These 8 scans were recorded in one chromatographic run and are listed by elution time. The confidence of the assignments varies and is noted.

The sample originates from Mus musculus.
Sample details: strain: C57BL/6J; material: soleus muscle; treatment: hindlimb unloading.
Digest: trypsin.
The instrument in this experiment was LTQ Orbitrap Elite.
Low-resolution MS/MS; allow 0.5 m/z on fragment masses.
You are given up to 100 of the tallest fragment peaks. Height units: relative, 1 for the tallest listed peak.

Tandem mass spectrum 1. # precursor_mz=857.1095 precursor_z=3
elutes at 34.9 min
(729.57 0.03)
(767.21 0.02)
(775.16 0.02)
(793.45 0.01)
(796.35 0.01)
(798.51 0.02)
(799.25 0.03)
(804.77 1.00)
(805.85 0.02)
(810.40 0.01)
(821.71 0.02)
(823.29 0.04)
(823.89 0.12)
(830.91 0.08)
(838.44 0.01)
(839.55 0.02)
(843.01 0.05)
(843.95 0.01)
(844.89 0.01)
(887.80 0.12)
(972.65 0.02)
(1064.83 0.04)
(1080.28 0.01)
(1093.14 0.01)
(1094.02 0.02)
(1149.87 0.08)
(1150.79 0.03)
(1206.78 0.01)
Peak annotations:
y19^2 887.80
y21^2 972.65
y23^2 1064.83
y26^3 804.77
y18-H2O^2 843.01
y17^2 or y27^3 823.89
Proposed peptides: {"TGP[Oxidation]P[Oxidation]GPSGIAGPP[Oxidation]GPP[Oxidation]GAAGKEGIRGPR": "outside chance, 25%", "another sequence or form": "favoured, 75%"}

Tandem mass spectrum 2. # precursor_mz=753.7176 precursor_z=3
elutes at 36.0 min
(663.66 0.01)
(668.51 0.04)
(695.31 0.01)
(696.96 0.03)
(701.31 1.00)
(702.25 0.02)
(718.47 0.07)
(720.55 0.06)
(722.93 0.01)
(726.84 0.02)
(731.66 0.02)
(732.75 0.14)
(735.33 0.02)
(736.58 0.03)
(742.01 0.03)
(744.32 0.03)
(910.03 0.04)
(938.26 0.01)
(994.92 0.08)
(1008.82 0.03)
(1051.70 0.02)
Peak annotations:
y14^2 668.51
y15^2 696.96
y16^2 732.75
y22^2 994.92
b16^2 or y23^3 701.31
Proposed peptides: {"TGP[Oxidation]P[Oxidation]GPSGIAGPP[Oxidation]GPP[Oxidation]GAAGKEGIR": "outside chance, 20%", "TGPP[Oxidation]GP[Oxidation]SGIAGPP[Oxidation]GPP[Oxidation]GAAGKEGIR": "outside chance, 10%", "another sequence or form": "favoured, 70%"}
The fragments leave the site open.

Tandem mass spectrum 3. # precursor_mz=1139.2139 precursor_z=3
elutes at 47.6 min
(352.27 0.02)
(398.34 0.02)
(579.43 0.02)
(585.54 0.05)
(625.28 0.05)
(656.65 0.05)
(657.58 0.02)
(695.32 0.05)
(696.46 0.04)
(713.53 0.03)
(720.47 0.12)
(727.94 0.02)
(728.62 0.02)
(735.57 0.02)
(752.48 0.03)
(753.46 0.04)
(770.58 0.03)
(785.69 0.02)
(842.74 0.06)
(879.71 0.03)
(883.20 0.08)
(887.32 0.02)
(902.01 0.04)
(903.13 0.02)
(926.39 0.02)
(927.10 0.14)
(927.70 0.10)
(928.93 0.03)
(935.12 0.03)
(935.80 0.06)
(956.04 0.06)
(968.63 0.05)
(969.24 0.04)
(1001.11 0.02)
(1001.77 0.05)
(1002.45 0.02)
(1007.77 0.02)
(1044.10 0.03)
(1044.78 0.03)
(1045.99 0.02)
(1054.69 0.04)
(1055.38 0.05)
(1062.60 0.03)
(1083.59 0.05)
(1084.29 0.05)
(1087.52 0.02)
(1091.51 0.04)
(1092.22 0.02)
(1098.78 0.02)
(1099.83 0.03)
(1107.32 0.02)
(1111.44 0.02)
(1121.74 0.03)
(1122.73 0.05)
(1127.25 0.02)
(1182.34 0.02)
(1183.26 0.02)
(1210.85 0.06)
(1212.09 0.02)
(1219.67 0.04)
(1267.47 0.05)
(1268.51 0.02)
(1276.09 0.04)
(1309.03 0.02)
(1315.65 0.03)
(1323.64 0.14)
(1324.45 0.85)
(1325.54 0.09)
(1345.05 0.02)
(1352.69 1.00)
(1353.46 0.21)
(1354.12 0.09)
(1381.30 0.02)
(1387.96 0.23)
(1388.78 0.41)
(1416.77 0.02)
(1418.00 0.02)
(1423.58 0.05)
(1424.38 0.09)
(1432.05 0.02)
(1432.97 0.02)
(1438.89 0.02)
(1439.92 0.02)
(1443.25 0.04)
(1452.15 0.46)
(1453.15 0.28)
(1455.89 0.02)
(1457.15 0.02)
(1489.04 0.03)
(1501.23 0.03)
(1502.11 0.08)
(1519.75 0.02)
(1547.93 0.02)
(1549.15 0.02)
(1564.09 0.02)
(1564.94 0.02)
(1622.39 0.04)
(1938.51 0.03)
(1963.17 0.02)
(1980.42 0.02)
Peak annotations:
y20^2 927.10
y23^2 1054.69
y29^2 1323.64
y31^2 1387.96
y33^2 1452.15
y34^2 1501.23
b11 883.20
Proposed peptides: {"GNDGAVGAAGP[Oxidation]P[Oxidation]GPTGPTGPP[Oxidation]GFP[Oxidation]GAVGAKGEAGPQGAR": "uncertain, 60%", "another sequence or form": "uncertain, 40%"}

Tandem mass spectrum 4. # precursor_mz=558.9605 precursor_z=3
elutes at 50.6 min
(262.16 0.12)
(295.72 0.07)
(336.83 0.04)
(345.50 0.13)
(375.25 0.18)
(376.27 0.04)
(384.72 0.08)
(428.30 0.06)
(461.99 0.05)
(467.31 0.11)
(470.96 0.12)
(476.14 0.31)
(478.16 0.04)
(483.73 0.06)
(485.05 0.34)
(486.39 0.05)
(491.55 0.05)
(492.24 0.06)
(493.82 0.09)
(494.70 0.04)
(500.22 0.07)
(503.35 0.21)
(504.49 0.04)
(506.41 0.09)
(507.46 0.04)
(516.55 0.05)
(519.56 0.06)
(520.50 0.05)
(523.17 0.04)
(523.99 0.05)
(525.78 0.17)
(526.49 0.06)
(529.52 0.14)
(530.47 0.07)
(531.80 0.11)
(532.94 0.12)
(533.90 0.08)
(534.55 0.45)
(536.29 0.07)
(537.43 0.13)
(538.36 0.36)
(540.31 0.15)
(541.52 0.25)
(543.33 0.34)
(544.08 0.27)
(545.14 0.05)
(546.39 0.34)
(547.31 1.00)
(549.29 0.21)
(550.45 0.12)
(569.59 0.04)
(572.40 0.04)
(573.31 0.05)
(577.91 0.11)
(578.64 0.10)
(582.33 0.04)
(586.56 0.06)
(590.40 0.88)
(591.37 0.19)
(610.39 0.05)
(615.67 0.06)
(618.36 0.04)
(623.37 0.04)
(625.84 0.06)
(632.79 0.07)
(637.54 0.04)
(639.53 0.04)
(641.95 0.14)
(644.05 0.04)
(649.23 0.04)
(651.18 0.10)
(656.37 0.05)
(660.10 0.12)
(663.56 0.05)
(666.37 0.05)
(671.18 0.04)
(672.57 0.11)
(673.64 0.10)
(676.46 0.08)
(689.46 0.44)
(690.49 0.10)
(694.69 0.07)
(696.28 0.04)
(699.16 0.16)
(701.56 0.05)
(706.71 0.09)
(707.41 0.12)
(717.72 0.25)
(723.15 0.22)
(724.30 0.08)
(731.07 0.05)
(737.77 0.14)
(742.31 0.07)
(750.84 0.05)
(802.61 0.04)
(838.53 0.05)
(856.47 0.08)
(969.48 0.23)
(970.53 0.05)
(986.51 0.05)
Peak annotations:
y2 262.16
y3 375.25
y4 503.35
y5 590.40
y6 689.46
y6^2 345.50
y7 802.61
y11^2 660.10
y12^2 717.72
b8 986.51
b9^2 543.33
b12^2 707.41
b8-H2O^2 485.05
b9-H2O^2 534.55
b10-H2O^2 577.91
b11-H2O^2 641.95
b8^2 or y9-H2O^2 493.82
b11^2 or y11-H2O^2 651.18
y3 M+1 376.27
y4 M+1 504.49
y5 M+1 591.37
y6 M+1 690.49
Proposed peptides: {"QLDEK[Carbamidomethyl]DSLVSQLSR": "outside chance, 25%", "QLDE[Carbamidomethyl]KDSLVSQLSR": "outside chance, 20%", "QLDEKD[Carbamidomethyl]SLVSQLSR": "outside chance, 15%", "QLD[Carbamidomethyl]EKDSLVSQLSR": "outside chance, 5%", "another sequence or form": "outside chance, 35%"}
The fragments leave the site open.

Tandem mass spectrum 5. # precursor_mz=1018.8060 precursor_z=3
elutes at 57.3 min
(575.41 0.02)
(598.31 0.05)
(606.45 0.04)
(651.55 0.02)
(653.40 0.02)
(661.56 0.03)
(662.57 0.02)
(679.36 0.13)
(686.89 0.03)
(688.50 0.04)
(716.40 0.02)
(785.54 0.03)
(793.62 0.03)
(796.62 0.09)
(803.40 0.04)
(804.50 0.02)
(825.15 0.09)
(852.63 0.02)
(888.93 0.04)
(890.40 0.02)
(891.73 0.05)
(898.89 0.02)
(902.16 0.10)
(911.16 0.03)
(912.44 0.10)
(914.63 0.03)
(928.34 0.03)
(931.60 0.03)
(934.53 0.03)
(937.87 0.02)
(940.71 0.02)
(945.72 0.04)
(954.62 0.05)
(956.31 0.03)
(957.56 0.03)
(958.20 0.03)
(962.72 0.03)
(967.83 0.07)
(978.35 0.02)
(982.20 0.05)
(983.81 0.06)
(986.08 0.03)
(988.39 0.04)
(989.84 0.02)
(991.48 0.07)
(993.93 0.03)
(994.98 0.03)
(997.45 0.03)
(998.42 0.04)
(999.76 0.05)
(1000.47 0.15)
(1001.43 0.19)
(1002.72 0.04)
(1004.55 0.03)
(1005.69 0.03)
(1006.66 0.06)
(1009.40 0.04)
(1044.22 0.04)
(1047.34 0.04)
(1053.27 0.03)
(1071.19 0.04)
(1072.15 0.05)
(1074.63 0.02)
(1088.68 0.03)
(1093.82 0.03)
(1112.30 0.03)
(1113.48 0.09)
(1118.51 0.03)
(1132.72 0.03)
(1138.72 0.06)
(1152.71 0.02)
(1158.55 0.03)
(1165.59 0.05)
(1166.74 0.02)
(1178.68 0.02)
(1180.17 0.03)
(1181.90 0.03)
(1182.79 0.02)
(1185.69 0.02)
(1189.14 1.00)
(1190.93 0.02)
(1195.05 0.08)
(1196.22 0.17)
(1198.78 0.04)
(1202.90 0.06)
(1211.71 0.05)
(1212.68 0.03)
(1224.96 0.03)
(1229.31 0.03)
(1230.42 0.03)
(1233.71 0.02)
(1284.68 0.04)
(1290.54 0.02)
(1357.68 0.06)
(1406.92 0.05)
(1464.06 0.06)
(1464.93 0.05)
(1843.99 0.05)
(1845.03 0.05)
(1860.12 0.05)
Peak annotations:
y10 912.44
y17^2 796.62
y18^2 825.15
y19^2 888.93
y29^2 1357.68
b8 679.36
b12 1074.63
b13-H2O 1113.48
Proposed peptides: {"GLP[Oxidation]GPP[Oxidation]GAP[Oxidation]GPQGFQGP[Oxidation]PGEPGEPGGSGPMGPR": "outside chance, 25%", "GLP[Oxidation]GPPGAP[Oxidation]GP[Oxidation]QGFQGPP[Oxidation]GEPGEPGGSGPMGPR": "outside chance, 5%", "GLP[Oxidation]GPPGAP[Oxidation]GP[Oxidation]QGFQGPPGEP[Oxidation]GEPGGSGPMGPR": "outside chance, 5%", "another sequence or form": "favoured, 65%"}
The fragments leave the site open.

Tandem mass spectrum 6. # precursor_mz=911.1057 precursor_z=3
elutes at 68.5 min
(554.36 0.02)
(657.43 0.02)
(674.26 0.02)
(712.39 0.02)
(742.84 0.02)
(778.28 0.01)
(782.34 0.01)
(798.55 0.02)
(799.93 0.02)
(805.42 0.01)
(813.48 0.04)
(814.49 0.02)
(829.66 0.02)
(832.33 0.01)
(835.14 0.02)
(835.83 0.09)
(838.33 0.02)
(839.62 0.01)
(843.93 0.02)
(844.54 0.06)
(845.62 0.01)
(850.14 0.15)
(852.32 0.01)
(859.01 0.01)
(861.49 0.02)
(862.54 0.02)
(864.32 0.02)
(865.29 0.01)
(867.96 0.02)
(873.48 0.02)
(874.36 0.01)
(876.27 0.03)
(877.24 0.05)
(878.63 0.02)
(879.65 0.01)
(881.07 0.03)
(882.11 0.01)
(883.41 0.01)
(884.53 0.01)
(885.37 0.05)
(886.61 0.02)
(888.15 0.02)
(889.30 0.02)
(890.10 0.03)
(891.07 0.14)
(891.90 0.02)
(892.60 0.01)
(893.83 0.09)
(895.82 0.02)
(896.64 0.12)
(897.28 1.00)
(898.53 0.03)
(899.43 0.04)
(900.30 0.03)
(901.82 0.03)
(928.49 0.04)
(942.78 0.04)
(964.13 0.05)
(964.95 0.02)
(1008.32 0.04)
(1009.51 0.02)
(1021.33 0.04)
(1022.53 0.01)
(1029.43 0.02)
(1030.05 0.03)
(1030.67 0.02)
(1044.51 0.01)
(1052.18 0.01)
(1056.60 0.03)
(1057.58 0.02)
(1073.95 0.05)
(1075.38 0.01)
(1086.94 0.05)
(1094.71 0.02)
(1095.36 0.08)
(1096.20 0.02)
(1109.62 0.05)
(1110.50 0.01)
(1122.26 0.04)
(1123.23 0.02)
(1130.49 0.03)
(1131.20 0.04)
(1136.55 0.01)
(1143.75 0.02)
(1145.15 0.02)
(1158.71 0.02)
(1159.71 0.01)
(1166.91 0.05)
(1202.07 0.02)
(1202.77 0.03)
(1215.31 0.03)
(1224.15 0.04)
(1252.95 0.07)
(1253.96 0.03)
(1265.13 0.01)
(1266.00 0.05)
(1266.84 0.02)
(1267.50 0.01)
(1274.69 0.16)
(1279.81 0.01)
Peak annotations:
y6 712.39
y7 813.48
y9 1056.60
y16^2 964.13
y19^2 1130.49
y22^3 850.14
b9 876.27
b16-H2O^2 or b16-NH3^2 893.83
y7 M+1 814.49
Proposed peptides: {"AITDAAMMAEELK[Carbamyl]KEQDTSAHLER": "outside chance, 20%", "AITDAAMMAEELKK[Carbamyl]EQDTSAHLER": "outside chance, 20%", "another sequence or form": "uncertain, 60%"}
The fragments leave the site open.

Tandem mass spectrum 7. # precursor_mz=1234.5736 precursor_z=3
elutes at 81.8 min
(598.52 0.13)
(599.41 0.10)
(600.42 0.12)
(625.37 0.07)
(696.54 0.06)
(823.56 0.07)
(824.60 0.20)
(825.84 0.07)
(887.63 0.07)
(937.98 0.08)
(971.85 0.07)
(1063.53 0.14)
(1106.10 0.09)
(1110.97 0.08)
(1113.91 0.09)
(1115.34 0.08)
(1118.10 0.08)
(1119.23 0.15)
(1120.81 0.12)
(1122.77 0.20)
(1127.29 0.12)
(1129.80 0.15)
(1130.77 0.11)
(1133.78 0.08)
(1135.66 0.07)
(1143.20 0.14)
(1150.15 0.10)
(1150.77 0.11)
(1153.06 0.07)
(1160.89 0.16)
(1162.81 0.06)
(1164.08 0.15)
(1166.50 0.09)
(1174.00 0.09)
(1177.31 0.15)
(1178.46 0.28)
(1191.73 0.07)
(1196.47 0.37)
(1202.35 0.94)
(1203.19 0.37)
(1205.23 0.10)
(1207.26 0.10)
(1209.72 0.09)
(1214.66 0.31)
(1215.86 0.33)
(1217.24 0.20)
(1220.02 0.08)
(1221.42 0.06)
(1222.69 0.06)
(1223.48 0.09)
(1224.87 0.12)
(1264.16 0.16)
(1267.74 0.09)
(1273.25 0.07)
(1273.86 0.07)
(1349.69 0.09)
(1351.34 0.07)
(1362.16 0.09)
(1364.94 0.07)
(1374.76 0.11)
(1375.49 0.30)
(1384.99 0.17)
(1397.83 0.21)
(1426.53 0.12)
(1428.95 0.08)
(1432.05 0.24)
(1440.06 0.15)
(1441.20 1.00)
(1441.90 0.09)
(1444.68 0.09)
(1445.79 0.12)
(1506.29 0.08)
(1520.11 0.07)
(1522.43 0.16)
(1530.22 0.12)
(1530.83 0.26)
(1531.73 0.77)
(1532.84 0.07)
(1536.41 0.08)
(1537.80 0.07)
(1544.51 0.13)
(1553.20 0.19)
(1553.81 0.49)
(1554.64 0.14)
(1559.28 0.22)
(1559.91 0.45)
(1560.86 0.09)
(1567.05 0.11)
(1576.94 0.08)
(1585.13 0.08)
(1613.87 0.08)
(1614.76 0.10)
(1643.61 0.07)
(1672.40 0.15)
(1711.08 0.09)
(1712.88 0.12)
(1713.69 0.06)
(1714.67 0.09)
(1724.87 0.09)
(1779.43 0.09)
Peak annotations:
y5 598.52
y7 823.56
y21^2 1129.80
y23^2 1214.66
y30^2 1530.22
y35^2 1714.67
b17 1444.68
b26^2 1135.66
b31^2 1440.06
b33^2 1553.20
b8-H2O 625.37
b17-H2O 1426.53
b30-H2O^2 1374.76
Proposed peptides: {"TGDSGPAGP[Oxidation]P[Oxidation]GPPGPP[Oxidation]GPPGP[Oxidation]PSGGYDFSFLPQPPQEK": "outside chance, 15%", "TGDSGPAGP[Oxidation]P[Oxidation]GPPGPP[Oxidation]GPPGPP[Oxidation]SGGYDFSFLPQPPQEK": "outside chance, 15%", "another sequence or form": "favoured, 70%"}
The fragments leave the site open.

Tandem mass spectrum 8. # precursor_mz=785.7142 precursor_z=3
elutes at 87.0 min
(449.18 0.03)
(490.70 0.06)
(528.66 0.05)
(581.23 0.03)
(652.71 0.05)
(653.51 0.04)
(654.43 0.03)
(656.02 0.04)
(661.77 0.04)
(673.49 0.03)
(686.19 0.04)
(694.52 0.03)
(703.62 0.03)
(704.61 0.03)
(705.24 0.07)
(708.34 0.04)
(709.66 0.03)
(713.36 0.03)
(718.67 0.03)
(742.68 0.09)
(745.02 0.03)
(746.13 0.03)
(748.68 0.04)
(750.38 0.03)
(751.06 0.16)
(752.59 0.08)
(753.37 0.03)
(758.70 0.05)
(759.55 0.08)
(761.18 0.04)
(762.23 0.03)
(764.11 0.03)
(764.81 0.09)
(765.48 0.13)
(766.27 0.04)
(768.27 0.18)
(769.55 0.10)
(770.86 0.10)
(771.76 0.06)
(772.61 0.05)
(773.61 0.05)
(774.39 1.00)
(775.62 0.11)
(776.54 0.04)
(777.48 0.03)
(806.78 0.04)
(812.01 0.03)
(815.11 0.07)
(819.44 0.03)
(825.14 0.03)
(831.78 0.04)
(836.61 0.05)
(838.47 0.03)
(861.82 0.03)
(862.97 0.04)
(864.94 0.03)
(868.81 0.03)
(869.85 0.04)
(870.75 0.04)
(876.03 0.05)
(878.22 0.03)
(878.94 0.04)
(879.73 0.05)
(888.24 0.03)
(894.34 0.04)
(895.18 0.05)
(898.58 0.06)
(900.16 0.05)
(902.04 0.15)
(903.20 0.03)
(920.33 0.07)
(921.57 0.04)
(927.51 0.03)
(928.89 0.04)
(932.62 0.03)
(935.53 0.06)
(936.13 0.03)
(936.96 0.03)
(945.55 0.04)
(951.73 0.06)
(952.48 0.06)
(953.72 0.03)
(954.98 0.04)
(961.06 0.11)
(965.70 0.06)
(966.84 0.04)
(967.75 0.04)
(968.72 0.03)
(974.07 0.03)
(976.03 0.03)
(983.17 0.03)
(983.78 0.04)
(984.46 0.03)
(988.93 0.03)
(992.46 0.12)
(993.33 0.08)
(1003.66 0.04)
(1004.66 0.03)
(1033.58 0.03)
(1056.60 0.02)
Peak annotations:
y8 819.44
y10 1033.58
y18^2 992.46
y20^3 742.68
Proposed peptides: {"ENKNLQEEISDLTEQLGSTGK plus a sodium ion in place of a proton (+21.982 Da), site not determined": "probable, 90%"}